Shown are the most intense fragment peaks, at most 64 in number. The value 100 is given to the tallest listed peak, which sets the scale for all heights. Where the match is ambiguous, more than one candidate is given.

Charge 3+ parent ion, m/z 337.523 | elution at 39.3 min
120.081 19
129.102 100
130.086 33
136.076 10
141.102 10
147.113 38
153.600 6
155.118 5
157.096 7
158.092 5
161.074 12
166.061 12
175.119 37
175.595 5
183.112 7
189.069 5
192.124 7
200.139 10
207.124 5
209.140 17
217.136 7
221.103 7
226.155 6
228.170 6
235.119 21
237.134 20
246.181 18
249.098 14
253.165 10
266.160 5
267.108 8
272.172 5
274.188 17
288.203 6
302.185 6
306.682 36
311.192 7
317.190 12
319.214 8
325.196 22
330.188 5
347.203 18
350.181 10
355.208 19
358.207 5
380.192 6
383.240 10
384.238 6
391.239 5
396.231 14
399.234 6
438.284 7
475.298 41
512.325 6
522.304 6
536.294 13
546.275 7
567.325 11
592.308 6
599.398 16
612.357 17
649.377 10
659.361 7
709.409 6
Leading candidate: GMIPHKTAR
Reliability: 99%
Elemental formula: C43H75N15O11S
Backbone bonds with an ion: 6 of 8
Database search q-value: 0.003
Protein: Pc13g01870 protein (Pc13g01870, B6H1A7)
Measured neutral mass: 1009.547 Da
Stretches of unproven order: G1-M2, T7-A8
Peak identities: 175.119 -> y1, 347.203 -> y3, 475.298 -> y4, 612.357 -> y5, 306.682 -> y5^2, 709.409 -> y6, 355.208 -> y6^2, 189.069 -> b2, 158.092 -> y1-NH3, 161.074 -> a2

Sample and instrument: The digesting enzyme was trypsin. The spectra come from Q Exactive, and fragmentation was by HCD.